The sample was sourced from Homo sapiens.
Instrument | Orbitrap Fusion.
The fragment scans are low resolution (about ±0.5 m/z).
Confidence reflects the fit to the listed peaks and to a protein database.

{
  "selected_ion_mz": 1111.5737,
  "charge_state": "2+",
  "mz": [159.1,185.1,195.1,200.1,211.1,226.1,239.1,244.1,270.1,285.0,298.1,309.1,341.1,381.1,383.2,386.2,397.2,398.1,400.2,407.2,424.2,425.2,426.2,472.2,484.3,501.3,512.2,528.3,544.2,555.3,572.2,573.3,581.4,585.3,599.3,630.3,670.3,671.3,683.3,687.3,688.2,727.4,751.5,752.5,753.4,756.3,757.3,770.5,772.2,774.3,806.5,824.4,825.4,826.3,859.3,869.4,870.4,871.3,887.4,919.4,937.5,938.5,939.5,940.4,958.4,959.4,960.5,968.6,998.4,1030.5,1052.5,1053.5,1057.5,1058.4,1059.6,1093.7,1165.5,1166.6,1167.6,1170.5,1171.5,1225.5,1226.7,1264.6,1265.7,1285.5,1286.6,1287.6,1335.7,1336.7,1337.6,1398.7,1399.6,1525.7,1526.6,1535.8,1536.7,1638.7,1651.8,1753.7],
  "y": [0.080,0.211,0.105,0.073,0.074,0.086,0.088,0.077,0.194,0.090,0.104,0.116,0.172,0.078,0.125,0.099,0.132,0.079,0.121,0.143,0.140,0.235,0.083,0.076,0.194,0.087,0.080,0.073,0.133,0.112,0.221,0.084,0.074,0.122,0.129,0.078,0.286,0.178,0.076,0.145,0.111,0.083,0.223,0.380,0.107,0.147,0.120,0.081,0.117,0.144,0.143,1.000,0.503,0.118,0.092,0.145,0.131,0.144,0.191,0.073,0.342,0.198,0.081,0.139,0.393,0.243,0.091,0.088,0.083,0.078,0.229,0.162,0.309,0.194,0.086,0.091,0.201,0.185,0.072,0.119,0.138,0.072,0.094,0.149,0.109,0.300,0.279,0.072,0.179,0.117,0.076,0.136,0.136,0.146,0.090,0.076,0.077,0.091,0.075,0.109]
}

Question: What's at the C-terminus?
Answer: K = lysine.

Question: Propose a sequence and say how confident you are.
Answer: SVTHFDSLAVIDIPGADTLDK(+8.01) (confidence 99%)

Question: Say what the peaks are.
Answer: 383.2 -> y3, 484.3 -> y4, 599.3 -> y5, 670.3 -> y6, 727.4 -> y7, 824.4 -> y8, 937.5 -> y9, 1052.5 -> y10, 1165.5 -> y11, 1264.6 -> y12, 1335.7 -> y13, 1535.8 -> y15, 425.2 -> b4, 572.2 -> b5, 687.3 -> b6, 774.3 -> b7, 887.4 -> b8, 958.4 -> b9, 1057.5 -> b10, 1170.5 -> b11, 1285.5 -> b12, 1398.7 -> b13, 919.4 -> y9-H2O, 407.2 -> b4-H2O, 756.3 -> b7-H2O, 869.4 -> b8-H2O, 940.4 -> b9-H2O, 159.1 -> a2, 397.2 -> a4, 544.2 -> a5, 859.3 -> a8, 270.1 -> y2 or b3-H2O, 426.2 -> b4 M+1, 573.3 -> b5 M+1, 825.4 -> y8 M+1, 938.5 -> y9 M+1, 959.4 -> b9 M+1, 1053.5 -> y10 M+1, 1058.4 -> b10 M+1, 1166.6 -> y11 M+1, 1265.7 -> y12 M+1, 1286.6 -> b12 M+1, 1336.7 -> y13 M+1, 1399.6 -> b13 M+1, 1536.7 -> y15 M+1

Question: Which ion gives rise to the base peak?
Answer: m/z 824.4 corresponds to y8, i.e. the last 8 residues (PGADTLDK), charge 1+.

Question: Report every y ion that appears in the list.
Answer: y3, y4, y5, y6, y7, y8, y9, y10, y11, y12, y13 and y15.

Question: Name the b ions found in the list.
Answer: b4, b5, b6, b7, b8, b9, b10, b11, b12 and b13.